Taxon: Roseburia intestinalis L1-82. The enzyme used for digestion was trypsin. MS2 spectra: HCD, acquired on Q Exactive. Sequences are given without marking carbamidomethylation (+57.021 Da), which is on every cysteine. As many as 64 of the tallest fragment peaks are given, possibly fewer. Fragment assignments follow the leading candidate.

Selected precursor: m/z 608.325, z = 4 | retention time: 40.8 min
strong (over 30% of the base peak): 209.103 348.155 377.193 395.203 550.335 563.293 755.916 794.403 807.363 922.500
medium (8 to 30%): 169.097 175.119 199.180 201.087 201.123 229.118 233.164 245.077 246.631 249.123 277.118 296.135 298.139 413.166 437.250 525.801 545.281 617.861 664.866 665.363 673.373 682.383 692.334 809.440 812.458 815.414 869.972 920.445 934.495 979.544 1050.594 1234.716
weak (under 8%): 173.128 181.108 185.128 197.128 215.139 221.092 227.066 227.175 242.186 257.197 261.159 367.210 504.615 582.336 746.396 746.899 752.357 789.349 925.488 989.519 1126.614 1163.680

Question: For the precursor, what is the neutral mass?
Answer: Evaluating 4 × (m/z − 1.00728) gives 2429.271 Da.

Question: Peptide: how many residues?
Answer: Peptide length = 21 residues.

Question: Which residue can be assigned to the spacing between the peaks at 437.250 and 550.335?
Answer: Between the peaks lies a gap of 113.085, matching leucine or isoleucine (L/I), for which the residue mass is 113.084.

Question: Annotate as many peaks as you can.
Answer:
ion	m/z
int(PA)	169.097
y1	175.119
a2	181.108
int(AL)	185.128
int(VP)	197.128
int(AE)	201.087
int(DI-28)	201.123
b2	209.103
int(ED-18)	227.066
int(DI)	229.118
int(IF-28)	233.164
int(LK)	242.186
int(ED)	245.077
b5(2+)	246.631
int(FE-28)	249.123
int(KK)	257.197
int(IF)	261.159
int(FE)	277.118
b3	296.135
int(PAE)	298.139
int(FEA)	348.155
a4	367.210
b4-18	377.193
b4	395.203
int(PAED)	413.166
y3	437.250
y8(2+)	525.801
b6-18	545.281
y4	550.335
b6	563.293
y9(2+)	582.336
y10(2+)	617.861
y5	665.363
y11-18(2+)	673.373
y11(2+)	682.383
b7	692.334
y12(2+)	755.916
b8-18	789.349
y6	794.403
b8	807.363
y13(2+)	812.458
y14(2+)	869.972
b9	920.445
y7	922.500
y15-18(2+)	925.488
y15(2+)	934.495
y8	1050.594
y9	1163.680
y10	1234.716

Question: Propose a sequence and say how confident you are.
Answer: HASVPAEDIFEALKKEDIYVR (confidence 99%)

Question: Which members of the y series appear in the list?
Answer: y1, y3, y4, y5, y6, y7, y8, y9, y10, y11, y12, y13, y14 and y15.

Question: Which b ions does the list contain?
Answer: b2, b3, b4, b5, b6, b7, b8 and b9.

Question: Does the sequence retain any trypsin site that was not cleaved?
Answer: 2 missed: after K14 and K15.

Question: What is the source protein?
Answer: Histidinol-phosphate aminotransferase (hisC, C7G5F9), residues 298 to 318.